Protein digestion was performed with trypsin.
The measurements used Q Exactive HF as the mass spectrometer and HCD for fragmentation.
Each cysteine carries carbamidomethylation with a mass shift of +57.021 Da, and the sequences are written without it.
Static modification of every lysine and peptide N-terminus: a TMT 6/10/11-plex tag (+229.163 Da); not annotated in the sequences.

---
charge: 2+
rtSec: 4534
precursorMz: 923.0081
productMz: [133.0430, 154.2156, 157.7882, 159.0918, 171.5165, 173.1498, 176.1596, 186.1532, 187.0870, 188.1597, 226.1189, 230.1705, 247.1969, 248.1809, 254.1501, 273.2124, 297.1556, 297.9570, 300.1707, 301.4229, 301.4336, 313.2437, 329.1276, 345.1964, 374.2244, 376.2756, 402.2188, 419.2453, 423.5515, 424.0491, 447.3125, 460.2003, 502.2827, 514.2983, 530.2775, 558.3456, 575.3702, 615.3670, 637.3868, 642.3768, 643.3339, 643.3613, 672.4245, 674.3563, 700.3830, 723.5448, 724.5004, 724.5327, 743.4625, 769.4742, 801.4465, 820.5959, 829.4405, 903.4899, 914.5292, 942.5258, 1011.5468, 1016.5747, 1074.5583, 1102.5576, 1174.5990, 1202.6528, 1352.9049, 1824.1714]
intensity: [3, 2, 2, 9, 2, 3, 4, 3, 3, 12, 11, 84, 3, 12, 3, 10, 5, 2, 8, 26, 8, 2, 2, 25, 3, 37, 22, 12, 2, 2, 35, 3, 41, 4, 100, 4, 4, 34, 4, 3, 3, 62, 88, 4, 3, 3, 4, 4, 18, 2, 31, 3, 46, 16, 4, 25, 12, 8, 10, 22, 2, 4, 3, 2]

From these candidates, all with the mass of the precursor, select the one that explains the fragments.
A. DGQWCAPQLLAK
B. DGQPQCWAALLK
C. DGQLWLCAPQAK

C: DGQLWLCAPQAK.

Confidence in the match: high, 99%
Assigned peaks:
imm. C(cam)	133.04
imm. W	159.09
internal PQ	226.12
whole tag	230.17
internal APQ	297.16
internal LW	300.17
internal CAP	329.13
b1	345.20
a2	374.22
y1	376.28
b2	402.22
y2	447.31
internal WLC	460.20
a3	502.28
b3	530.28
y3-NH3	558.35
y3	575.37
a4	615.37
b4	643.36
y4	672.42
y5	743.46
a5	801.45
b5	829.44
y6	903.49
a6	914.53
b6	942.53
y7	1016.57
a7	1074.56
b7	1102.56
y8	1202.65